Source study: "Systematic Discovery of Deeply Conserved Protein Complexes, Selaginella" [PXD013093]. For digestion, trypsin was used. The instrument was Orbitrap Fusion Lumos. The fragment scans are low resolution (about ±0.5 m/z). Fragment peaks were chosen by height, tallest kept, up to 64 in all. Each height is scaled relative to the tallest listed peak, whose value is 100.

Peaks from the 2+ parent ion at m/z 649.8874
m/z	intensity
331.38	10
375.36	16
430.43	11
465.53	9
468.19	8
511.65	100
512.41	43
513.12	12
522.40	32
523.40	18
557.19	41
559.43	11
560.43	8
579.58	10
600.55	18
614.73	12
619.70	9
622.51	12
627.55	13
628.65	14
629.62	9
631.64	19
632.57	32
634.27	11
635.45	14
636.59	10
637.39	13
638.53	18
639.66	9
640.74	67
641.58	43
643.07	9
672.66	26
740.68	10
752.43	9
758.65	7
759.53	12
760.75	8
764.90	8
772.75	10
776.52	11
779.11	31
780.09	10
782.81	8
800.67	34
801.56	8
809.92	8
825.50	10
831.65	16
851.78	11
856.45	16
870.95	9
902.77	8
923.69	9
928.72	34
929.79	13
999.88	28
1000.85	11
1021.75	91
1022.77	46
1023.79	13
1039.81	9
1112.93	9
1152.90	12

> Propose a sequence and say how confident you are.
VSLAQQLEVALK
Assignment confidence: high, 99%
Alternative assignments: -

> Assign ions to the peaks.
{"331.38": "y3", "430.43": "y4", "557.19": "y10++", "559.43": "y5", "600.55": "y11++", "627.55": "b6", "640.74": "precursor-H2O++", "672.66": "y6", "740.68": "b7", "800.67": "y7", "801.56": "y7 13C", "928.72": "y8", "929.79": "y8 13C", "999.88": "y9", "1000.85": "y9 13C", "1021.75": "b10-H2O", "1022.77": "b10-H2O 13C", "1039.81": "b10", "1112.93": "y10", "1152.90": "b11"}

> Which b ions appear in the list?
b6, b7, b10 and b11.

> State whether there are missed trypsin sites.
None present.